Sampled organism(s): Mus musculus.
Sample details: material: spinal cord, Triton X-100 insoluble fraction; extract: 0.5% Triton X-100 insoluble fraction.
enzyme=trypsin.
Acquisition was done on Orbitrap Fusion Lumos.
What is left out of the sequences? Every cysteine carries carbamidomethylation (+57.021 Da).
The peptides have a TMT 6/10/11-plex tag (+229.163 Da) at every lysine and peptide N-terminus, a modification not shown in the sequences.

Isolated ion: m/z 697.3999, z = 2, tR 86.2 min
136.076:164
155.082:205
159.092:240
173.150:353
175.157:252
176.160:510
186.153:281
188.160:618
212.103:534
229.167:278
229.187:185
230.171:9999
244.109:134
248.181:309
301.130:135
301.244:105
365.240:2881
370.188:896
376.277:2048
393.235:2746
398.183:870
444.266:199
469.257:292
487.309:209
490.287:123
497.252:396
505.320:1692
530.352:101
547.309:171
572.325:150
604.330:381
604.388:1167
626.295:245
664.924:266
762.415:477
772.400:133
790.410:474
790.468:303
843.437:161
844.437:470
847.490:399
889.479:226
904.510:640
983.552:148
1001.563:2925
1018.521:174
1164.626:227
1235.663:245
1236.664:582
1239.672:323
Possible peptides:
* YPGGWVEK (confidence 99%)
Formula: C61[13C]8H102N12[15N]2O16
Monoisotopic mass: 1392.7807 Da
Precursor mass error: +3.2 ppm
Matched intensity: 82%
Cleavages seen: 7 of 7
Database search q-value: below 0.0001
Protein: Sodium/potassium-transporting ATPase subunit alpha-2 (Atp1a2, Q6PIE5)
Order taken from the database: none
Identified fragments:
ion	m/z
y(1)	376.277
y(2)	505.320
y(3)	604.388
y(4)	790.468
y(5)	847.490
y(6)	904.510
y(7)	1001.563
b(1)	393.235
b(2)	490.287
b(3)	547.309
b(4)	604.330
b(5)	790.410
b(6)	889.479
b(7)	1018.521
y(2)-H2O	487.309
y(7)-H2O	983.552
b(5)-H2O	772.400
a(1)	365.240
a(5)	762.415
PG internal	155.082
PGG internal	212.103
GW internal	244.109
GGW internal	301.130
PGGW internal	398.183
PGGWV internal	497.252
PGGWVE internal	626.295
Y immonium	136.076
W immonium	159.092
intact tag	230.171